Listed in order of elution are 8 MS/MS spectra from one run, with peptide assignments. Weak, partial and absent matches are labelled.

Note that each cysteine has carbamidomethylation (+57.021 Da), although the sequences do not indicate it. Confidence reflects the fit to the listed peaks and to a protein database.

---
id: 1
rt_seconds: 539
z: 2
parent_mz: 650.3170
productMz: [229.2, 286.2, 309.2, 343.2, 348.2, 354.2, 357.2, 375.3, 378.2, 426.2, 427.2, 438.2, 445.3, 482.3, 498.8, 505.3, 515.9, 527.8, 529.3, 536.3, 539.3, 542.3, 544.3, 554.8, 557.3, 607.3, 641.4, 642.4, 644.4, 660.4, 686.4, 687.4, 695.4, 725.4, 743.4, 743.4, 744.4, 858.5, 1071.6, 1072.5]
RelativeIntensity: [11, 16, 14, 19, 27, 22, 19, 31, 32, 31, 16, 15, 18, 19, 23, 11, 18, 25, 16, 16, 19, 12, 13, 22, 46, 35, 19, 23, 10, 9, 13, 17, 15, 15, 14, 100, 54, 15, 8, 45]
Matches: {"DLGGTLGGSGHNSK": "very strong, 99%"}
Molecular formula: C52H86N18O21
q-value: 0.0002
Measured neutral mass: 1298.619 Da
Annotation: b2 = 229.2, b3 = 286.2, b4 = 343.2, y3 = 348.2, b5-H2O = 426.2, a6 = 529.3, y12++ = 536.3, b6-H2O = 539.3, y5 = 542.3, b6 = 557.3, parent-H2O++ = 641.4, y7 = 686.4, y8-H2O = 725.4, y8 = 743.4, y8 isotope = 744.4, y12 = 1071.6

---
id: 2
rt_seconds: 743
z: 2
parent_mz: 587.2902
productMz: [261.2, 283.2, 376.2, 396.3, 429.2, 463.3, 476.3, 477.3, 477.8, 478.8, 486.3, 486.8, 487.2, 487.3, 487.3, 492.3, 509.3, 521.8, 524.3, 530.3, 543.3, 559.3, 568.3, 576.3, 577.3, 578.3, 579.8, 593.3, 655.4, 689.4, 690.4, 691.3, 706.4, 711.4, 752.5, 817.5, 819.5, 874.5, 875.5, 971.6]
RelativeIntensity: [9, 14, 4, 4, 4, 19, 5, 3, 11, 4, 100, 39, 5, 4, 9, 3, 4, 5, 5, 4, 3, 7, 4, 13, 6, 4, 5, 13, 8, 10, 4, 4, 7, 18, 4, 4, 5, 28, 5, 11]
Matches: {"DSPGQLLSDNK": "very strong, 99%"}
Molecular formula: C48H80N14O20
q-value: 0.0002
Measured neutral mass: 1172.566 Da
Annotation: y2 = 261.2, y3 = 376.2, y4 = 463.3, y9++ = 486.3, y5-NH3 = 559.3, y5 = 576.3, y5 isotope = 577.3, y6 = 689.4, y6 isotope = 690.4, b7 = 711.4, y7 = 817.5, y8 = 874.5, y8 isotope = 875.5, y9 = 971.6

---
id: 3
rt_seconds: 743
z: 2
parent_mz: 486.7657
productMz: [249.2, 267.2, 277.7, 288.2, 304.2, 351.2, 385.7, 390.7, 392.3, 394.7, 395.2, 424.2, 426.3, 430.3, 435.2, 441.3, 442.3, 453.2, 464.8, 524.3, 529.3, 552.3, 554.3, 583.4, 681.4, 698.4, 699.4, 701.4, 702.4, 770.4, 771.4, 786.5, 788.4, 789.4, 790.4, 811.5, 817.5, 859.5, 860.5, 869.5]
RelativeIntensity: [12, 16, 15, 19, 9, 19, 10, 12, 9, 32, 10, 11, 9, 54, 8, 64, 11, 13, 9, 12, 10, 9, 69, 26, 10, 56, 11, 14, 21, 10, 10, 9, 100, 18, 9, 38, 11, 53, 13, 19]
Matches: {"LASFLHER": "very strong, 99%"}
Molecular formula: C44H69N13O12
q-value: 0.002
Measured neutral mass: 971.517 Da
Annotation: y4++ = 277.7, y2 = 304.2, y5++ = 351.2, y6++ = 394.7, y3-NH3 = 424.2, y7++ = 430.3, y3 = 441.3, y3 isotope = 442.3, y4 = 554.3, y5 = 701.4, y6-H2O or a7 = 770.4, y6-NH3 = 771.4, y6 = 788.4, y6 isotope = 789.4, y7 = 859.5, y7 isotope = 860.5

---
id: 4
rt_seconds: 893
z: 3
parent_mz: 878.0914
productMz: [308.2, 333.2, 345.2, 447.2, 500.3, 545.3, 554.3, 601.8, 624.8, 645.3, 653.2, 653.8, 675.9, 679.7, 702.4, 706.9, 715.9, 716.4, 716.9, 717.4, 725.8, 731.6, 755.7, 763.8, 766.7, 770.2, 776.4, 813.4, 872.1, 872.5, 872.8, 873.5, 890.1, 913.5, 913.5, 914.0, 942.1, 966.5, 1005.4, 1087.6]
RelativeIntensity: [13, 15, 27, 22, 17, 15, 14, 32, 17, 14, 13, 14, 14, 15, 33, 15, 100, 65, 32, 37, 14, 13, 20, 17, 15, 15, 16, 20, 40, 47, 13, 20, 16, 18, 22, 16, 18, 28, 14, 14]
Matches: {"STGSNAAIIHYSPPVENSSM(ox)IDPTK": "weak, 40%", "anything else": "weak, 60%"}
Measured neutral mass: 2631.252 Da
Annotation: b4 = 333.2, y3 = 345.2, b5 = 447.2, b6-H2O = 500.3, b12++ = 601.8, b8 = 702.4, y13++ = 715.9, b16++ = 813.4, parent-H2O+++ = 872.5, b18++ = 913.5

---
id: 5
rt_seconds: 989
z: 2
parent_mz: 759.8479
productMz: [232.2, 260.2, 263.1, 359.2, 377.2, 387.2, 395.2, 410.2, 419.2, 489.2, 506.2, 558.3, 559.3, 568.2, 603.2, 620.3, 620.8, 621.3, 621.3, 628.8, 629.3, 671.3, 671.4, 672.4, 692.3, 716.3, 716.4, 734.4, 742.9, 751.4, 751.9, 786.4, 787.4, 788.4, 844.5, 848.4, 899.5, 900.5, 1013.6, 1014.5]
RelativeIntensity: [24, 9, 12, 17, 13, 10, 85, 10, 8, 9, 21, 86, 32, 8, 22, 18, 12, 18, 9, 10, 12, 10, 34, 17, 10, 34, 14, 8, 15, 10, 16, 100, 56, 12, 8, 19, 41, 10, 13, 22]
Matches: {"FDNENLDLYYGR": "very strong, 99%"}
Molecular formula: C68H95N17O23
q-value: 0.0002
Measured neutral mass: 1517.681 Da
Annotation: y2 = 232.2, b2 = 263.1, b3-H2O = 359.2, b3 = 377.2, y3 = 395.2, b4-NH3 = 489.2, b4 = 506.2, y4 = 558.3, y4 isotope = 559.3, b5-NH3 = 603.2, b5 = 620.3, y10++ = 628.8, y5 = 671.4, y5 isotope = 672.4, b6-NH3 = 716.3, y6 = 786.4, y6 isotope = 787.4, b7 = 848.4, y7 = 899.5, y7 isotope = 900.5, y8 = 1013.6

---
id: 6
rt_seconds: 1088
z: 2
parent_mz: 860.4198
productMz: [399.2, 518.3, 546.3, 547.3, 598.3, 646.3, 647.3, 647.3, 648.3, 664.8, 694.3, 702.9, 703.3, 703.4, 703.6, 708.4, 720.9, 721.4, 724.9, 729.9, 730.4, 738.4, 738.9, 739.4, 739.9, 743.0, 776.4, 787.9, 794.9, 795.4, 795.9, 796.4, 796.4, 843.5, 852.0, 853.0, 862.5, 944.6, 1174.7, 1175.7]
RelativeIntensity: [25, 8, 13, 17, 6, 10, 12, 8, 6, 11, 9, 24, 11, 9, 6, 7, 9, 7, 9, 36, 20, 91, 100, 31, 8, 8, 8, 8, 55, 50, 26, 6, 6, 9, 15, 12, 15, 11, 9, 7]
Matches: {"FNHFTEERDDIAIL": "very strong, 99%"}
Molecular formula: C77H114N20O25
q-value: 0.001
Measured neutral mass: 1718.825 Da
Annotation: b3 = 399.2, a4 = 518.3, b4 = 546.3, b10++ = 646.3, b5 = 647.3, b11++ = 702.9, y12-H2O++ = 720.9, y12++ = 729.9, b12++ = 738.4, b6 = 776.4, b13++ = 794.9, y8 = 944.6, y10 = 1174.7, y10 isotope = 1175.7

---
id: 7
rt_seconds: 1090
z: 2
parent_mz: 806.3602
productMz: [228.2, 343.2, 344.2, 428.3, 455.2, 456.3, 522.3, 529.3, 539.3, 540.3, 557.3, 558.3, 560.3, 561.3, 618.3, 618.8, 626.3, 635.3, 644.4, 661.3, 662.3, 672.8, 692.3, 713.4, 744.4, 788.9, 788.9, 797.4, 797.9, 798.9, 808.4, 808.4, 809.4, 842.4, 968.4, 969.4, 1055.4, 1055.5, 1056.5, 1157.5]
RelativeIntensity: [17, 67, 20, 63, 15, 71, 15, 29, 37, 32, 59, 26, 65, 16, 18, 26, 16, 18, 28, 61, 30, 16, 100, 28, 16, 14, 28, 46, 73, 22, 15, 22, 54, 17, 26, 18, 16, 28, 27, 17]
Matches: {"LDNLTSCFTSM(ox)HGL": "very strong, 99%"}
Molecular formula: C67H106N18O24S2
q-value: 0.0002
Measured neutral mass: 1610.706 Da
Annotation: b3 = 343.2, a4 = 428.3, y4-H2O = 455.2, b4 = 456.3, a5 = 529.3, b5-H2O = 539.3, b5 = 557.3, b5 isotope = 558.3, y5 = 560.3, y5 isotope = 561.3, b6-H2O = 626.3, y11++ = 635.3, b6 = 644.4, y6 = 661.3, y6 isotope = 662.3, y12++ = 692.3, parent-H2O++ = 797.4, y7 = 808.4, y8 = 968.4, y8 isotope = 969.4, y9 = 1055.5

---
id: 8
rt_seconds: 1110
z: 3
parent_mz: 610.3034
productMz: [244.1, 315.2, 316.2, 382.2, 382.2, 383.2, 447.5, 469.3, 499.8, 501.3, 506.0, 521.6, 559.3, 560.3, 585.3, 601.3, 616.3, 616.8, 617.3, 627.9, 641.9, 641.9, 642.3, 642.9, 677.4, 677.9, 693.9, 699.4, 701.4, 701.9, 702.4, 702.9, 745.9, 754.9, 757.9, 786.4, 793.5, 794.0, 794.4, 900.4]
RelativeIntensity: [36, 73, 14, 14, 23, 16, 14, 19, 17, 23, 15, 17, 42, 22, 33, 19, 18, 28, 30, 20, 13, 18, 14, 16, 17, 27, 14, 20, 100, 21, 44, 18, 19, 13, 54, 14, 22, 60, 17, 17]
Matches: {"NEALGLNPPHGLDMHIT": "strong, 90%"}
Molecular formula: C79H125N23O25S
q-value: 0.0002
Measured neutral mass: 1827.888 Da
Annotation: b2 = 244.1, b3 = 315.2, y4 = 501.3, y14+++ = 506.0, y10++ = 559.3, y5 or y11++ = 616.3, y13++ = 701.4, y14++ = 757.9, y7 = 786.4, y15++ = 793.5

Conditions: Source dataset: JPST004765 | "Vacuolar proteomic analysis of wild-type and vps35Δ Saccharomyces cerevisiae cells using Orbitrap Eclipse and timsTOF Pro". The sample material stems from Saccharomyces cerevisiae. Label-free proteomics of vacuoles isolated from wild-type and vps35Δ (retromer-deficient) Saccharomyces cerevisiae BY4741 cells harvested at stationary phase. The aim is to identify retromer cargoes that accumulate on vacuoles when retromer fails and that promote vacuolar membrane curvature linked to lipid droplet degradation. Vacuoles isolated from stationary-phase yeast cells; label-free LC-MS/MS acquired on Orbitrap Eclipse and timsTOF Pro for cross-validation. The sample: strain: BY4741; material: isolated vacuoles; genotype: wild type; time: stationary phase. The proteins were cleaved with trypsin. Low-resolution MS/MS; allow 0.5 m/z on fragment masses.